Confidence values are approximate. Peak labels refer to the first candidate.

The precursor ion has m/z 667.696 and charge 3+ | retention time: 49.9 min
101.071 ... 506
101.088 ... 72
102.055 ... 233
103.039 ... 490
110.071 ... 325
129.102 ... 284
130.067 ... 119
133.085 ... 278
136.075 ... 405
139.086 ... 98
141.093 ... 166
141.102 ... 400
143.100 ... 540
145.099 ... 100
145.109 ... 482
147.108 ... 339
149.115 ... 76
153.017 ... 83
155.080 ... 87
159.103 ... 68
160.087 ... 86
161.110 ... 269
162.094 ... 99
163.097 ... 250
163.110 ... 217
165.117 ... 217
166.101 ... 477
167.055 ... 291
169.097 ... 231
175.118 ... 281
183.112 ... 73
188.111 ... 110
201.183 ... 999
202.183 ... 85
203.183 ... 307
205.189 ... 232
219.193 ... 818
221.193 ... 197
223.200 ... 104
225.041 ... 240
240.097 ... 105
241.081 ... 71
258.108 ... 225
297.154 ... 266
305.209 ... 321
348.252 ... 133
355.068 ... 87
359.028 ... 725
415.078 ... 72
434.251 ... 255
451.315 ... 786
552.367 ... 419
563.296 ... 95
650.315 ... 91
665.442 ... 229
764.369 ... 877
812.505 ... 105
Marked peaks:
451.315 y1
552.367 y2
665.442 y3
812.505 y4
434.251 b1
563.296 b2
650.315 b3
764.369 b4
101.071 imm(Q)
102.055 imm(E)
305.209 whole tag
Match: (itraq8)-EESNPAQEFLTK(itraq8) [confident]
Mods: an iTRAQ 8-plex tag on the N-terminus and an iTRAQ 8-plex tag on K12
Elemental formula: C74[13C]14H141N21[15N]2O29
Matched intensity: 25%
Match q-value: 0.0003
From protein: Neuropeptide-like 2 (Nplp2, Q9VU58)

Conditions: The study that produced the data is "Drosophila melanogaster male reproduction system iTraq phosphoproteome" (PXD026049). Organism(s): Drosophila melanogaster. Recorded for this sample: material: male reproductive system (testis, accessory gland, ejaculatory duct, ejaculatory bulb); extract: TiO2 phosphopeptide enrichment; mixed conditions: Wolbachia wMel-infected and uninfected males, 3 replicates each. Protein digestion was performed with trypsin. MS instrument: Q Exactive HF | fragmentation: HCD.